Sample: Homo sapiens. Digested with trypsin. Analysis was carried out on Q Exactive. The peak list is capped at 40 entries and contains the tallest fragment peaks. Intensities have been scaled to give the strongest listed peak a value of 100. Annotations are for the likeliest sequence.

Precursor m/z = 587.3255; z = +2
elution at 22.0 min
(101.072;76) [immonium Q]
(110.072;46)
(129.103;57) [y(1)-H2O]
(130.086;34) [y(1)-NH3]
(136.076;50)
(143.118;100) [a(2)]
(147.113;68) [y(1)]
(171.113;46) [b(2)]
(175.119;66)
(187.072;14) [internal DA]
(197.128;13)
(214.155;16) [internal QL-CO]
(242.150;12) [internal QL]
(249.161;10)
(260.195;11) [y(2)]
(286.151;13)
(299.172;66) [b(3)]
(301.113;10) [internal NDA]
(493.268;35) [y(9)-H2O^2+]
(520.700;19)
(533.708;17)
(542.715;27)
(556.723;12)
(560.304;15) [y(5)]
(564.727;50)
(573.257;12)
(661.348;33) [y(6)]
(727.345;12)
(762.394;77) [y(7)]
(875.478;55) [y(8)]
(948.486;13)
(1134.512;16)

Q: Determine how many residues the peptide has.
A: 11 residues long.

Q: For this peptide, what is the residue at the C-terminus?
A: Lysine (K)

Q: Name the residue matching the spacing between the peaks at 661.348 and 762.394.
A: Gap: 101.046 | Match: threonine (T) | Residue mass: 101.048

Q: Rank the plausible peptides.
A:
  AVQLTTNDAIK - near certain

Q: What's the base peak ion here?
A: m/z 143.118 represents a(2), namely the first 2 residues (AV), charge 1+, minus CO.

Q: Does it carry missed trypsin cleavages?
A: Missed cleavages: none.

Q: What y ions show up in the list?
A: y1, y2, y5, y6, y7 and y8.